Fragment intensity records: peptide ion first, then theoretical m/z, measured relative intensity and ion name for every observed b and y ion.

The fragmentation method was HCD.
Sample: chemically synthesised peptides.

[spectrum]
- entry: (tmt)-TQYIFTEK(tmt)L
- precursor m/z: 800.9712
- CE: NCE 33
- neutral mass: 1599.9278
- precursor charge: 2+
idx,m/e,intensity [%],annotation
1,1270.724,15,y8
2,1142.666,18,y7
3,1112.583,16,b7
4,983.540,11,b6
5,979.603,20,y6
6,882.492,20,b5
7,866.518,48,y5
8,735.424,100,b4
9,719.450,27,y4
10,622.340,46,b3
11,618.402,15,y3
12,489.360,36,y2
13,459.276,38,b2
14,331.218,37,b1

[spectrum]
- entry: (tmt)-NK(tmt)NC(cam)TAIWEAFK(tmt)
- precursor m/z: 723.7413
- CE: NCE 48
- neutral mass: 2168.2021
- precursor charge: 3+
idx,m/e,intensity [%],annotation
1,1147.629,6,b6
2,1076.592,7,b5
3,975.545,5,b4
4,909.503,9,y5
5,815.514,8,b3
6,723.424,19,y4
7,701.471,4,b2
8,630.860,6,b7++
9,594.381,39,y3
10,574.318,38,b6++
11,538.800,70,b5++
12,523.344,42,y2
13,488.276,65,b4++
14,408.261,21,b3++
15,376.276,100,y1
16,351.239,14,b2++
17,344.213,36,b1

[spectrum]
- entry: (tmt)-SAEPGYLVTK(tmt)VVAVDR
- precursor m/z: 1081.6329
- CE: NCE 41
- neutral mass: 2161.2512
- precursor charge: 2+
idx,m/e,intensity [%],annotation
1,1645.984,11,y13
2,1328.846,7,y10
3,1215.762,6,y9
4,1147.620,5,b9
5,1116.694,8,y8
6,1046.572,9,b8
7,1015.646,6,y7
8,994.577,5,b15++
9,947.504,11,b7
10,888.017,5,y14++
11,887.529,6,b13++
12,852.011,6,b12++
13,834.419,22,b6
14,823.496,15,y13++
15,802.477,8,b11++
16,752.942,11,b10++
17,671.356,15,b5
18,658.388,8,y6
19,614.335,6,b4
20,559.320,10,y5
21,517.282,100,b3
22,460.251,13,y4
23,388.239,74,b2
24,317.202,68,b1
25,290.146,9,y2
26,175.119,70,y1

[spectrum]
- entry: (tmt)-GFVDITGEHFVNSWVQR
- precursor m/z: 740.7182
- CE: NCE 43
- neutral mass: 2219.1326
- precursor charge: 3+
idx,m/e,intensity [%],annotation
1,1172.596,3,y9
2,1048.551,22,b8
3,1035.537,21,y8
4,919.509,15,b7
5,888.469,27,y7
6,862.487,8,b6
7,789.400,16,y6
8,761.440,17,b5
9,716.377,3,b11++
10,675.357,7,y5
11,648.355,100,b4
12,593.309,11,b9++
13,588.325,4,y4
14,533.328,16,b3
15,434.260,21,b2
16,402.246,6,y3
17,303.178,6,y2
18,287.192,9,b1
19,175.119,24,y1

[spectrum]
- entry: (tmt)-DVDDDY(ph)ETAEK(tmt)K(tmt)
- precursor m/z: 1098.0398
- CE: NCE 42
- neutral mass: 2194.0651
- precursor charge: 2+
idx,m/e,intensity [%],annotation
1,1163.704,6,y6
2,1161.419,8,b7
3,1034.661,14,y5
4,1032.376,7,b6
5,933.613,14,y4
6,862.576,15,y3
7,789.346,51,b5
8,733.534,35,y2
9,703.870,5,y7++
10,674.319,41,b4
11,559.292,58,b3
12,444.266,22,b2
13,376.276,49,y1
14,345.197,100,b1

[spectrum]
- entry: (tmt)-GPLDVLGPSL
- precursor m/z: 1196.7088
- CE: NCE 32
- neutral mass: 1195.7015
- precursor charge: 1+
idx,m/e,intensity [%],annotation
1,1065.614,2,b9
2,910.524,1,y9
3,881.529,20,b7
4,824.508,33,b6
5,711.424,41,b5
6,612.355,100,b4
7,497.328,8,b3
8,486.292,1,y5
9,384.244,1,b2
10,373.208,2,y4
11,316.187,3,y3
12,287.192,8,b1

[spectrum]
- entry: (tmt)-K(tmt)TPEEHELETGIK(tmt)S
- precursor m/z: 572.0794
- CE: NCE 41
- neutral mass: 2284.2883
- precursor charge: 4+
idx,m/e,intensity [%],annotation
1,1043.614,4,b5
2,976.588,2,y7
3,914.571,2,b4
4,863.504,6,y6
5,776.425,2,b9++
6,734.461,13,y5
7,711.903,2,b8++
8,688.476,2,b2
9,655.361,19,b7++
10,633.413,15,y4
11,590.840,35,b6++
12,587.428,4,b1
13,576.392,5,y3
14,522.310,100,b5++
15,517.952,2,b9+++
16,474.938,3,b8+++
17,463.308,30,y2
18,457.789,31,b4++
19,437.243,21,b7+++
20,394.229,27,b6+++
21,344.742,7,b2++
22,294.218,2,b1++

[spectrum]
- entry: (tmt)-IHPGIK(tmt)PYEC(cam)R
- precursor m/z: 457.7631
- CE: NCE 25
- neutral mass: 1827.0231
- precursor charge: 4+
idx,m/e,intensity [%],annotation
1,747.448,1,b9++
2,724.308,63,y5
3,674.866,30,y9++
4,626.339,30,y8++
5,597.829,15,y7++
6,552.868,14,b6++
7,541.287,31,y6++
8,498.634,8,b9+++
9,480.313,98,b2
10,464.192,3,y3
11,455.620,2,b8+++
12,450.246,100,y9+++
13,374.239,5,b5++
14,368.915,39,b6+++
15,362.658,16,y5++
16,343.254,24,b1
17,335.150,11,y2
18,317.697,15,b4++
19,289.187,1,b3++
20,240.660,11,b2++
21,175.119,4,y1

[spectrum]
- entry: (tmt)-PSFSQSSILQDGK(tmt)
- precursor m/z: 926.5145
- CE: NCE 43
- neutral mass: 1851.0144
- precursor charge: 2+
idx,m/e,intensity [%],annotation
1,1419.732,3,b11
2,1176.646,3,b9
3,1063.562,9,b8
4,989.583,3,y7
5,950.478,23,b7
6,902.551,4,y6
7,863.446,16,b6
8,789.467,14,y5
9,776.414,17,b5
10,676.383,12,y4
11,648.355,22,b4
12,561.323,22,b3
13,548.324,18,y3
14,433.297,100,y2
15,414.255,42,b2
16,376.276,25,y1

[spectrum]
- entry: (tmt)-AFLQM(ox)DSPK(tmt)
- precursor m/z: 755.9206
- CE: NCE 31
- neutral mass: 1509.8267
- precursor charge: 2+
idx,m/e,intensity [%],annotation
1,1210.634,5,y8
2,1063.566,5,y7
3,1038.513,6,b7
4,951.481,22,b6
5,950.481,7,y6
6,836.454,3,b5
7,822.423,7,y5
8,689.418,33,b4
9,675.387,17,y4
10,561.360,50,b3
11,560.361,100,y3
12,473.328,54,y2
13,448.276,45,b2
14,376.276,22,y1
15,301.207,40,b1